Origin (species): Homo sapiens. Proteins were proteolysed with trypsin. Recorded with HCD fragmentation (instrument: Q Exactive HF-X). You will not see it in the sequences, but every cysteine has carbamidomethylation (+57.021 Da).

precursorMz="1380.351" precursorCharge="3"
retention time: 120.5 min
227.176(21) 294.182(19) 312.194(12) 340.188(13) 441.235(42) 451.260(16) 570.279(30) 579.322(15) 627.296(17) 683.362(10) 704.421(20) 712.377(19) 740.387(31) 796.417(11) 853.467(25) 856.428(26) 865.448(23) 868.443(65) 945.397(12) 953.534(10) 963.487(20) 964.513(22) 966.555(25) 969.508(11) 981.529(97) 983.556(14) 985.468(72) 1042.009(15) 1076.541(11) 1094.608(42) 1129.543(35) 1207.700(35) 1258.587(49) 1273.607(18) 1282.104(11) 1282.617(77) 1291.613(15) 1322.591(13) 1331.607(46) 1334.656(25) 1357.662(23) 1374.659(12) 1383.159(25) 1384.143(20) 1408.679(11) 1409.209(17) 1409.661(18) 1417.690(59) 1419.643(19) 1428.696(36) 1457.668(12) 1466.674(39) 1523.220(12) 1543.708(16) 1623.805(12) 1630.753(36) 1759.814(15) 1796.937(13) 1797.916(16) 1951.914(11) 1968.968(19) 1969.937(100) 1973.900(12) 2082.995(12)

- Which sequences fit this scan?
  {"IIPTLEEGLQLPS(ph)PTATSQLPLESDAVECLNYQHYK(+4)": "good, 95%"}

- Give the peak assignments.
  227.176 is b2, 294.182 is internal IPT-H2O, 312.194 is internal IPT, 340.188 is internal PLE, 441.235 is internal PTLE, 451.260 is y3, 570.279 is internal PTLEE, 579.322 is y4, 627.296 is internal PTLEEG, 853.467 is b8, 856.428 is y6, 966.555 is b9, 969.508 is y7, 985.468 is y16++, 1042.009 is y17++, 1094.608 is b10, 1129.543 is y8, 1207.700 is b11, 1258.587 is y9, 1334.656 is y23++, 1357.662 is y10, 1374.659 is parent-NH3+++, 1409.661 is y24-NH3++, 1417.690 is y25-H3PO4++, 1428.696 is y11, 1457.668 is y25-H2O++, 1466.674 is y25++, 1523.220 is y26++, 1543.708 is y12, 1630.753 is y13, 1759.814 is y14, 1951.914 is y16-H2O, 1969.937 is y16, 2082.995 is y17

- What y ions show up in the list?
  y3, y4, y6, y7, y8, y9, y10, y11, y12, y13, y14, y16, y17, y23, y25 and y26.

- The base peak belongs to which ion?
  That's y16 at m/z 1969.937, in other words the last 16 residues (PLESDAVECLNYQHYK), charge 1+.

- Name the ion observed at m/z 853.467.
  m/z 853.467 represents b8, namely the first 8 residues (IIPTLEEG), charge 1+.